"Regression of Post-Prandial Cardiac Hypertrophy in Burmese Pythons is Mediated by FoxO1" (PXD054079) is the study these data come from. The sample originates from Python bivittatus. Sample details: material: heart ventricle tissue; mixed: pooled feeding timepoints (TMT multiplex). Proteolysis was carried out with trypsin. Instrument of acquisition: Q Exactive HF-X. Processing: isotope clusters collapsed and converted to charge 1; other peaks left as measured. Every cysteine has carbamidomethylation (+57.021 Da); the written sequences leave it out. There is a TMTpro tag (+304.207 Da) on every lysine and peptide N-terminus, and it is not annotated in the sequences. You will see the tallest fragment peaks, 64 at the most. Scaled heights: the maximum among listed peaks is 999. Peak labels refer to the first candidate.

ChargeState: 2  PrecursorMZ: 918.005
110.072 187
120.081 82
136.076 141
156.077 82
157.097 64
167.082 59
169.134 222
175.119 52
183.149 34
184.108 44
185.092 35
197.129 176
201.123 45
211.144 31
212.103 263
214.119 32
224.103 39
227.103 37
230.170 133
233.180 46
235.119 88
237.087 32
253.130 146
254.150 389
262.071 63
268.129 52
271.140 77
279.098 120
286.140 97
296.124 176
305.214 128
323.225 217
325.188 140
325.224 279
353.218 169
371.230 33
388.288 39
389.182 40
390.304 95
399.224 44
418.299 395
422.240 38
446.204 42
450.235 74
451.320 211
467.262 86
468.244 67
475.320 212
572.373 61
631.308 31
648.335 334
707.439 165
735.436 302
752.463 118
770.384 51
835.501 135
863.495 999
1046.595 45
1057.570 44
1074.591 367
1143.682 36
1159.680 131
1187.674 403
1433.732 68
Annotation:
ion	m/z
imm(Y)	136.076
int VG	157.097
int PV-CO	169.134
int IP-CO	183.149
int PN-CO	184.108
int PV	197.129
int IP	211.144
int PN	212.103
int VN	214.119
int PVG	254.150
int GVN	271.140
y2-NH3	279.098
y2	296.124
tag ion	305.214
int PNI	325.188
int PVGV	353.218
int PYQ	389.182
a1	390.304
b1	418.299
int PNIP	422.240
int GPYQ	446.204
int PVGVN	467.262
b2	475.320
b3	572.373
y6-NH3	631.308
y6	648.335
a4	707.439
b4	735.436
a5	835.501
b5	863.495
a7	1046.595
b7-NH3	1057.570
b7	1074.591
a8	1159.680
b8	1187.674
Ranking:
1. IGPYQPNIPVGVNY (confidence 0.99)
Chemical formula: C80[13C]7H132N18[15N]2O23; Monoisotopic mass: 1833.9950 Da; Taxon: Python bivittatus; Neutral mass: 1833.995 Da; Cleavage: one end was not made by the enzyme; Stretches of unproven order: P6-N7, P9-V12, N13-Y14